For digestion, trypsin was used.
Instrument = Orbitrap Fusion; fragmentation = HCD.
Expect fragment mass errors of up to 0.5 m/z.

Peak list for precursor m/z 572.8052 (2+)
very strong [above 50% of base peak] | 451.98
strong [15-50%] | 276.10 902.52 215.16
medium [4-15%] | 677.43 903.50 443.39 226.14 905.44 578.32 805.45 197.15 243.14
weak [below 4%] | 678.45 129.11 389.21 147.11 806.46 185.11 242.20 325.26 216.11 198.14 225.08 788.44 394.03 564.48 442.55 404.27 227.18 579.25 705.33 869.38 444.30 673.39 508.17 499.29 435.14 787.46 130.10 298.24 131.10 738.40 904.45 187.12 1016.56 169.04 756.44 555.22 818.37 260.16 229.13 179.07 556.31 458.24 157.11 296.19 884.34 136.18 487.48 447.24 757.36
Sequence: EIPQVC[Propionamide]GSLK
Chance of being right: 90%
Theoretical neutral mass: 1143.5958 Da | Precursor neutral mass: 1143.596 Da | Order not shown by the fragments: E1-I2, C6-L9
Identified fragments:
147.11 y1+
578.32 y5+
677.43 y6+
805.45 y7+
902.52 y8+
451.98 y8++
243.14 b2+
129.11 y1-H2O+
242.20 y2-H2O+
788.44 y7-NH3+
225.08 b2-H2O+
226.14 b2-NH3+
215.16 a2+
579.25 y5+ isotope
678.45 y6+ isotope
806.46 y7+ isotope
903.50 y8+ isotope